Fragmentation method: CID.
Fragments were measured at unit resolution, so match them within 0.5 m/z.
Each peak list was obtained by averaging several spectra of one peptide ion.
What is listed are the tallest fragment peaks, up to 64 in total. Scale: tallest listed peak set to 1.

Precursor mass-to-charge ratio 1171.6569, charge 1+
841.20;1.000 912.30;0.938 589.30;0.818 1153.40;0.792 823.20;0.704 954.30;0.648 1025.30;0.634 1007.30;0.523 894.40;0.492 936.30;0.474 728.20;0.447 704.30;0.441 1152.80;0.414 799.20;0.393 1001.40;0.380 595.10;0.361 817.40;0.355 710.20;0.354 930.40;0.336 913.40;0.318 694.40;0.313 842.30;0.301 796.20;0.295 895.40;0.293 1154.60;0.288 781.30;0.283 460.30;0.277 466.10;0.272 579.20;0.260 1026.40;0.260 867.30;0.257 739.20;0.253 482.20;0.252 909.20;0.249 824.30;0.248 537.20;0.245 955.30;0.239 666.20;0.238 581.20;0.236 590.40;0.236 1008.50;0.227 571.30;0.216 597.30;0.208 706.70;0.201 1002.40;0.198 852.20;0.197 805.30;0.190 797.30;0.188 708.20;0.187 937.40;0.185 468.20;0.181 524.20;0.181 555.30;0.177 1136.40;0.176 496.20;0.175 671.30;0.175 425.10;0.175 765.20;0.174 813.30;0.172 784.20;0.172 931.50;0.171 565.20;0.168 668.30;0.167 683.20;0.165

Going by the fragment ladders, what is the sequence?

The neutral mass of the precursor (m/z 1171.6569, 1+) is 1170.650 Da.

Start at 19.018 (water plus a proton) and follow the y series from the C-terminus:
y(n) 460.30: +441.28 = an unresolved gap
y(n) 589.30: +129.00 = E
y(n) 704.30: +115.00 = D
y(n) 817.40: +113.10 = L/I
y(n) 930.40: +113.00 = L/I
y(n) 1001.40: +71.00 = A
Step from the final y ion to the whole peptide (MH+): 170.26 = a gap (could be A + V, or G + L/I, in either order)

Starting from a proton (1.007), the b series reads from the N-terminus:
b(n) 468.20: +467.19 = an unresolved gap
b(n) 841.20: +373.00 = an unresolved gap
b(n) 954.30: +113.10 = L/I
b(n) 1025.30: +71.00 = A
MH+ less water exceeds the last b ion by 128.35, corresponding to K/Q

From b 841.20, y 460.30 and the neutral mass: 128.84 = E

What the steps support is (170.26 Da)ALLDEELA(K/Q); they leave the rest open. L stands for leucine or isoleucine, which have the same mass.

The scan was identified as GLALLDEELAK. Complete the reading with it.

- GL: calculated 170.106, observed 170.26
Total: 1170.650 Da calculated, 1170.650 Da from the precursor.

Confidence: almost certain
Marked peaks: y4 at 460.30 | b5 at 468.20 | a6 at 555.30 | b6-H2O at 565.20 | y5 at 589.30 | y5 iso1 at 590.40 | b7-H2O at 694.40 | y6 at 704.30 | a8 at 813.30 | y7 at 817.40 | b8-H2O at 823.20 | b8-H2O iso1 at 824.30 | b8 at 841.20 | b8 iso1 at 842.30 | y8-H2O at 912.30 | y8-H2O iso1 at 913.40 | y8 at 930.40 | y8 iso1 at 931.50 | b9-H2O at 936.30 | b9-H2O iso1 at 937.40 | b9 at 954.30 | b9 iso1 at 955.30 | y9 at 1001.40 | y9 iso1 at 1002.40 | b10-H2O at 1007.30 | b10 at 1025.30 | b10 iso1 at 1026.40 | p-H2O at 1153.40